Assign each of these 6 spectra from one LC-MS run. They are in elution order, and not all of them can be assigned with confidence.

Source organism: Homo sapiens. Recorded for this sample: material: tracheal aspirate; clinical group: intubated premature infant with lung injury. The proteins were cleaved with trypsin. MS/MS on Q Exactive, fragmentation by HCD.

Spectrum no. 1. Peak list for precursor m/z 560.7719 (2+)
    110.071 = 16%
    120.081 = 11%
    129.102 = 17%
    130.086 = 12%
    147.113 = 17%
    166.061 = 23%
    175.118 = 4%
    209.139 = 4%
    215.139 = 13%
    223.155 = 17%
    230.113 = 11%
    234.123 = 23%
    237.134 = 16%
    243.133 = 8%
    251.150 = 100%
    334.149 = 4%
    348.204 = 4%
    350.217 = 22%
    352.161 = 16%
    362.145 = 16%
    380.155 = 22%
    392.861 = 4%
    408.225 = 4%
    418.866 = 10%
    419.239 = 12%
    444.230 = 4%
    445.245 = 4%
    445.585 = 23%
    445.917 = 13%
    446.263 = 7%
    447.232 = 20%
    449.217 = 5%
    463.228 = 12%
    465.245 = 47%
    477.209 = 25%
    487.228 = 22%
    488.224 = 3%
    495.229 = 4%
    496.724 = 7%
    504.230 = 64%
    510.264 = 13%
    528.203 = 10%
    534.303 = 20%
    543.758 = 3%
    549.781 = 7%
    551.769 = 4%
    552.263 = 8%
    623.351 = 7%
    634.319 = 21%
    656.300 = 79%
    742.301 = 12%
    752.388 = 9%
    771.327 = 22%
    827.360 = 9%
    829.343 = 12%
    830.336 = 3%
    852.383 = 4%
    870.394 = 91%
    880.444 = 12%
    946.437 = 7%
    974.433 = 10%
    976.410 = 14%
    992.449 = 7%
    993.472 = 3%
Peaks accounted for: 147.113 y1; 408.225 y3; 656.300 y5; 771.327 y6; 870.394 y7; 504.230 y8²⁺; 251.150 b2; 350.217 b3; 465.245 b4; 827.360 b7; 974.433 b8; 129.102 y1-H2O; 130.086 y1-NH3; 852.383 y7-H2O; 495.229 y8-H2O²⁺; 447.232 b4-H2O; 223.155 a2; 946.437 a8; 551.769 prec-H2O²⁺; 552.263 prec-NH3²⁺; 209.139 int(HV-CO); 237.134 int(HV); 352.161 int(HVD); 110.071 immonium H; 120.081 immonium F
Interpretation: LHVDPENFK, carrying a sodium ion in place of a proton (+21.982 Da) at an undetermined site
Est. probability: 0.90

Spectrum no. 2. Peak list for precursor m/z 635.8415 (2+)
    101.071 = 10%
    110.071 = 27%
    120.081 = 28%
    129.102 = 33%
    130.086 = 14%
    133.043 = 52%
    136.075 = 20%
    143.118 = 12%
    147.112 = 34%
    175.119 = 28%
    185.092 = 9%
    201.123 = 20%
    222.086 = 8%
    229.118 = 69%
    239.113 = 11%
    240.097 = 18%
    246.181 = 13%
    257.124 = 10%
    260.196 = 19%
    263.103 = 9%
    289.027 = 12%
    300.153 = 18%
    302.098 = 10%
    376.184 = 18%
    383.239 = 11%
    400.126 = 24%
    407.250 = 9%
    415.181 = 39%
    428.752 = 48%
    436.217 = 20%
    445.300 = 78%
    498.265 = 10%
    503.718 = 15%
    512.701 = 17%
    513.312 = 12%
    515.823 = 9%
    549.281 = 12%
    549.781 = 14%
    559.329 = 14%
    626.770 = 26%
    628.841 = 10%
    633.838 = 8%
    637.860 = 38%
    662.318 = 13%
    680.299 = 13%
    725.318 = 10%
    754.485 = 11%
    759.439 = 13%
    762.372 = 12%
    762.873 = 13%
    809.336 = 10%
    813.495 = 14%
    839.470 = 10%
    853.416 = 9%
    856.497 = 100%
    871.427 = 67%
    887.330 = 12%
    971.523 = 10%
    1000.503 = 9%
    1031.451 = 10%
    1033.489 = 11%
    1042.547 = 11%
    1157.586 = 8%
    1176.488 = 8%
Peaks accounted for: 175.119 y1; 559.329 y4; 759.439 y6; 856.497 y7; 428.752 y7²⁺; 971.523 y8; 1157.586 y10; 229.118 b2; 300.153 b3; 415.181 b4; 839.470 y7-NH3; 201.123 a2; 302.098 int(DAD); 101.071 immonium Q
Interpretation: LDADPSLQR[Deamidated]VR
Est. probability: 0.90
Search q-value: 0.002 | Protein match: Keratin, type II cytoskeletal 7 (KRT7, P08729)

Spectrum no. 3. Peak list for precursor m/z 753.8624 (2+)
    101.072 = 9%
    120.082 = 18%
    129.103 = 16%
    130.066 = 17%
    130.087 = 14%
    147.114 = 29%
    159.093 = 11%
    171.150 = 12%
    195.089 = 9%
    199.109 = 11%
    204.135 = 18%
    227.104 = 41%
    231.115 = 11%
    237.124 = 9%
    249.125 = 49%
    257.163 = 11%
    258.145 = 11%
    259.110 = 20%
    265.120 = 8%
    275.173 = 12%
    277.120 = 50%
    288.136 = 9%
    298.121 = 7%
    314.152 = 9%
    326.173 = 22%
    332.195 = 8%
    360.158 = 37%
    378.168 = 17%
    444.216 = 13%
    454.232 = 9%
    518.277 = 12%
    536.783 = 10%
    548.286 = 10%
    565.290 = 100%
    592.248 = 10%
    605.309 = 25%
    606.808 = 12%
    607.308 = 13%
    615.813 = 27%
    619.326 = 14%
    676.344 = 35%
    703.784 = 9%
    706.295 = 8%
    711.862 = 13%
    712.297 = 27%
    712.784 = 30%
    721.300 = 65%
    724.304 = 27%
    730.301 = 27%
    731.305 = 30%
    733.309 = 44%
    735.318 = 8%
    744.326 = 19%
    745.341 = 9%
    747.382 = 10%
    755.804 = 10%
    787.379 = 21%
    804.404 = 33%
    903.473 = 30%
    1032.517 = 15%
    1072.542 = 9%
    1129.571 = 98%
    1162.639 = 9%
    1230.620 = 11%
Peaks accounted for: no assignments
Interpretation: no confident match

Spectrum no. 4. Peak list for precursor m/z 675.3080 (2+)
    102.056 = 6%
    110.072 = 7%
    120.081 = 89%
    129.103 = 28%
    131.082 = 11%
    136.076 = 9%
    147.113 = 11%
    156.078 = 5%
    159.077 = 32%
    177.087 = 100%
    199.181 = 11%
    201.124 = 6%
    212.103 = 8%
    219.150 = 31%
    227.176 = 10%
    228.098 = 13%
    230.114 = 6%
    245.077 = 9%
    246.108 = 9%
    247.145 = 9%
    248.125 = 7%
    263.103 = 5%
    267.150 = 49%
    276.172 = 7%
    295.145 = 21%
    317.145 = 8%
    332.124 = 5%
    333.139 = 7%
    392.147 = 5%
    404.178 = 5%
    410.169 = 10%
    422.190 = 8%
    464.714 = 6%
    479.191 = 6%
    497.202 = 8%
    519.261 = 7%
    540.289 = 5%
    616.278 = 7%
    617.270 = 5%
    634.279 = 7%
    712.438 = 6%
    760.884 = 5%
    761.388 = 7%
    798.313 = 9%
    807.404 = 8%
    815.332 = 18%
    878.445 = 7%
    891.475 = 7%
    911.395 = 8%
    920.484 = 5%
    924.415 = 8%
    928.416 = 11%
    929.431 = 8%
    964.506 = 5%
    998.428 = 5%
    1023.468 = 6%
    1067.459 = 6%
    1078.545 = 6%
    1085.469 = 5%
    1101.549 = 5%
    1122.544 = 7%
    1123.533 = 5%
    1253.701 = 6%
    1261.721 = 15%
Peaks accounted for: 177.087 y2; 248.125 y3; 422.190 y5; 295.145 b2; 410.169 b3; 497.202 b4; 815.332 b7; 928.416 b8; 159.077 y2-H2O; 230.114 y3-H2O; 317.145 y4-H2O; 404.178 y5-H2O; 479.191 b4-H2O; 798.313 b7-NH3; 911.395 b8-NH3; 998.428 b9-NH3; 1085.469 b10-NH3; 267.150 a2; 201.124 int(LS); 228.098 int(SSA-H2O); 246.108 int(SSA); 263.103 int(FD); 333.139 int(SSAS); 120.081 immonium F
Interpretation: FFDSFGNLSSASA
Est. probability: 0.99
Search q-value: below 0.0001 | Cleavage: one end was not made by the enzyme

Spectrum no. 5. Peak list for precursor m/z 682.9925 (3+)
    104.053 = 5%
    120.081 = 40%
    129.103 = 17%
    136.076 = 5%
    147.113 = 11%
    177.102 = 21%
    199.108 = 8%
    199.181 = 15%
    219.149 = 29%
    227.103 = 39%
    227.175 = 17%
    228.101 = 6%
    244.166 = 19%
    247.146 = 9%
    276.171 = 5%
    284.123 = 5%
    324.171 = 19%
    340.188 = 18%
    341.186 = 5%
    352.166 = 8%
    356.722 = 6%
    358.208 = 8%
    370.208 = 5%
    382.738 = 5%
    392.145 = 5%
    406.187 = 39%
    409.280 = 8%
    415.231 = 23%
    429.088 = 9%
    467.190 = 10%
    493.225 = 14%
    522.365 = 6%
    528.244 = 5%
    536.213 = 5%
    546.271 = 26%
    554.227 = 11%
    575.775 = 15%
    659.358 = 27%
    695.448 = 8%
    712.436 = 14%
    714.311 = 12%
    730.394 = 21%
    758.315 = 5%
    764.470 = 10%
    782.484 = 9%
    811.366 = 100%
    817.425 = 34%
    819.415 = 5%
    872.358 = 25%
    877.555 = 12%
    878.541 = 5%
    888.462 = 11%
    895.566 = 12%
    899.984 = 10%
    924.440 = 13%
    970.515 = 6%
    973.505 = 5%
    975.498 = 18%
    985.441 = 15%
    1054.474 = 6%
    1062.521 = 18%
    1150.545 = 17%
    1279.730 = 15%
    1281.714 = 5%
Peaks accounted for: 147.113 y1; 244.166 y2; 358.208 y3; 415.231 y4; 546.271 y5; 659.358 y6; 730.394 y7; 817.425 y8; 888.462 y9; 975.498 y10; 1062.521 y11; 352.166 b2; 467.190 b3; 554.227 b4; 758.315 b6; 872.358 b7; 985.441 b8; 129.103 y1-H2O; 341.186 y3-NH3; 536.213 b4-H2O; 1054.474 b9-H2O; 177.102 a1; 324.171 a2; 104.053 immonium M; 120.081 immonium F
Interpretation: [Carbamidomethyl]-FFDSFGNLSSASAIMGNPK
Est. probability: 0.65

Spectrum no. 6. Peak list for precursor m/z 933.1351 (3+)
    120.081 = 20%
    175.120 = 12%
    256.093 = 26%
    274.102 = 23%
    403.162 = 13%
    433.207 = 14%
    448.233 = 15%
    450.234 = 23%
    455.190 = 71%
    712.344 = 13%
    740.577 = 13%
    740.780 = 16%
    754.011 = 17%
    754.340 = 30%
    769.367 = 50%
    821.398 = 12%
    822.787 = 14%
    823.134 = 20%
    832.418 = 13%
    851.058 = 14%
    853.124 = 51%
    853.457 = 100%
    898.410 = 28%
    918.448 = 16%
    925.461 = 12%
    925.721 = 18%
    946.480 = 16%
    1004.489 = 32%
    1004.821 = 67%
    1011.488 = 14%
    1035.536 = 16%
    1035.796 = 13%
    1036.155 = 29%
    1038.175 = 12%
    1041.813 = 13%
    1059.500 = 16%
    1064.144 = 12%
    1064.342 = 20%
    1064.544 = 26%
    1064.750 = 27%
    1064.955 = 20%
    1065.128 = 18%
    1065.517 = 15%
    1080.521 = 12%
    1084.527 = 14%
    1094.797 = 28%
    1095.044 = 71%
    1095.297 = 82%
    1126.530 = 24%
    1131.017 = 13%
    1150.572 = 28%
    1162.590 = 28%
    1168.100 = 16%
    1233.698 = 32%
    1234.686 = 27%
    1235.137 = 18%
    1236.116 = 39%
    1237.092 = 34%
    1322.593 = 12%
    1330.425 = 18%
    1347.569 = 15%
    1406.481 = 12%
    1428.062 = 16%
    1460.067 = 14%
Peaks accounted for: 175.120 y1; 448.233 y3; 712.344 y5; 769.367 y6; 898.410 y7; 1011.488 y8; 1126.530 y9; 274.102 b3; 256.093 b3-H2O; 403.162 b4-H2O; 120.081 immonium F
Interpretation: DGTFPLPIGESVTVTRDLEGTYLC[Carbamidomethyl]R selected as M+1
Est. probability: 0.90
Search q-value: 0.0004 | Protein match: Intercellular adhesion molecule 1 (ICAM1, P05362)